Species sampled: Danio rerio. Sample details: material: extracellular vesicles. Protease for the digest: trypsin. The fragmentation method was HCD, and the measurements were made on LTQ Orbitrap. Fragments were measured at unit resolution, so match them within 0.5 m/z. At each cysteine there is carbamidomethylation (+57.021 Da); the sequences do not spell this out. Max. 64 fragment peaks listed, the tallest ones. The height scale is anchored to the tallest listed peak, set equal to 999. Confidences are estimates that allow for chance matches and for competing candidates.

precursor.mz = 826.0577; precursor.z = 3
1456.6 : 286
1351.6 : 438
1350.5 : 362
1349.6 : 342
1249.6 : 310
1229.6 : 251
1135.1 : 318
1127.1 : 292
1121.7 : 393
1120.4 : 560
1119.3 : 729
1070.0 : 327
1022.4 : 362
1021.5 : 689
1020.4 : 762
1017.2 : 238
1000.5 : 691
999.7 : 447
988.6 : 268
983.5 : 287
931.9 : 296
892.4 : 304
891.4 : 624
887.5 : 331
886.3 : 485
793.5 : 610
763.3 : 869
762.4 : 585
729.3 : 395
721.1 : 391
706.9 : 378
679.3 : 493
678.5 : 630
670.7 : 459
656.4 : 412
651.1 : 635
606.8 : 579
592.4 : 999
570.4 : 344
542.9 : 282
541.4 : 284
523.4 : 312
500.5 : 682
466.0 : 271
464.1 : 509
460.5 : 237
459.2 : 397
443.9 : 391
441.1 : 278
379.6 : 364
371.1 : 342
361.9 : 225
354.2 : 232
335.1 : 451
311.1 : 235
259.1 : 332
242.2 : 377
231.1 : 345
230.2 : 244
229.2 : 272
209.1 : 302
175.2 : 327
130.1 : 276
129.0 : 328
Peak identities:
175.2 y(1)+ +R
335.1 y(2)+ +C
464.1 y(3)+ +E
592.4 y(4)+ +Q
762.4 y(6)+ +AV
891.4 y(7)+ +E
1020.4 y(8)+ +E
1119.3 y(9)+ +V
1349.6 y(11)+ +TE
242.2 b(2)+ +KL
371.1 b(3)+ +E
379.6 b(7)++
886.3 b(8)+ +Q
443.9 b(8)++
999.7 b(9)+ +L
500.5 b(9)++
1456.6 b(13)+
729.3 b(13)++
793.5 b(14)++ +E
354.2 b(3)-NH3+
887.5 b(8)+ M+1
892.4 y(7)+ M+1
1120.4 y(9)+ M+1
1350.5 y(11)+ M+1
Plausible peptides: {"KLEGDNTQLQTEVEEAVQECR": "confident, 99%"}
PTMs: only the fixed ones; Molecular formula: C100H166N30O41S; Theoretical neutral mass: 2475.1547 Da; Bonds covered: 14 of 20; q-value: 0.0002; Neutral mass: 2475.151 Da; Order not shown by the fragments: K1-L2, G4-T7, T11-E12, A16-V17